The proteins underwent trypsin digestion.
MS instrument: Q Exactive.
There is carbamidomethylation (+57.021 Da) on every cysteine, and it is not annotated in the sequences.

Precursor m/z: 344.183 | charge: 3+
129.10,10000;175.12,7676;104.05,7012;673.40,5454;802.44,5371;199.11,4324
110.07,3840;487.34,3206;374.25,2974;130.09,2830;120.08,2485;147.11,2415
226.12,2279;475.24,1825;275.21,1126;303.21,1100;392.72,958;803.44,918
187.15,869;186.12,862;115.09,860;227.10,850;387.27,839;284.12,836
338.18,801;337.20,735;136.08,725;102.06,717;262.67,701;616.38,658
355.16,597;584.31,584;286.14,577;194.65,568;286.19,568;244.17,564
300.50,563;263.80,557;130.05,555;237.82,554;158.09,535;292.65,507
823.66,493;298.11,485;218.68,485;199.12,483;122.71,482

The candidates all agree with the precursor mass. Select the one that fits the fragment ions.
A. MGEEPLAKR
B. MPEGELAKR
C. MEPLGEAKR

Answer: B, MPEGELAKR. Ion matches (b and y): 5 for A, 9 for B and 5 for C.

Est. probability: 99%
Fragment matches: y1 +R at 175.12, y2 +K at 303.21, y3 +A at 374.25, y4 +L at 487.34, y4++ at 244.17, y5 +E at 616.38, y6 +G at 673.40, y6++ at 337.20, y7 +E at 802.44, y1-NH3 at 158.09, y2-NH3 at 286.19, y7-H2O++ at 392.72, parent-H2O+++ at 338.18, PE-CO internal at 199.11, PE internal at 227.10, PEG internal at 284.12, E immonium at 102.06, M immonium at 104.05